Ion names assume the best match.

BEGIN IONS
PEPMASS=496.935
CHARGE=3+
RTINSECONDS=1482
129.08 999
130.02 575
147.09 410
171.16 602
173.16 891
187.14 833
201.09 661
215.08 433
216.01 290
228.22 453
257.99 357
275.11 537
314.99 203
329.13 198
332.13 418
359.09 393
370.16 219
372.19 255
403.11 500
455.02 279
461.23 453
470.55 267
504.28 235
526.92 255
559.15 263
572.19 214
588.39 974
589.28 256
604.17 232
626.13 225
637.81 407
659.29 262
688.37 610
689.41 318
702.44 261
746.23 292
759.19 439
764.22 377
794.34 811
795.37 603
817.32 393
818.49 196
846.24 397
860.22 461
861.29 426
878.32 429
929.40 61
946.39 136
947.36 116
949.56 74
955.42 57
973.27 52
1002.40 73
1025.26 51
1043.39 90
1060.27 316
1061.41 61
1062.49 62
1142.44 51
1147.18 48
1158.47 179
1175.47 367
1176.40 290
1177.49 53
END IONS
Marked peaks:
* 129.08 = y1-H2O+
* 147.09 = y1+
* 187.14 = a2+
* 215.08 = b2+
* 275.11 = y2+
* 461.23 = y4+
* 572.19 = y5-NH3+
* 588.39 = y10++
* 589.28 = y5+
* 637.81 = y11++
* 688.37 = y12++
* 702.44 = y6+
* 817.32 = y7+
* 818.49 = y7+ 13C
* 929.40 = y8-NH3+
* 946.39 = y8+
* 1158.47 = y10-NH3+
* 1175.47 = y10+
* 1176.40 = y10+ 13C
Putative IDs: {"LTVDNEDIQSVKK": 0.99}
Calculated monoisotopic mass: 1487.7831 Da
Bonds covered: 10 of 12
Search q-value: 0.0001
Observed mass: 1487.783 Da
Order not fixed by the main ion series: D4-N5, S10-V11

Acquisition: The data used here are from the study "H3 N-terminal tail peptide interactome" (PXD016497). Species of origin: Xenopus laevis. Conditions of this sample: material: egg extract; extract: biotinylated H3.3 N-terminal tail peptide pull-down, streptavidin beads. Digestion was done with trypsin. Mass spectrometer Orbitrap Fusion, fragmentation HCD. Fragments were measured at unit resolution, so match them within 0.5 m/z.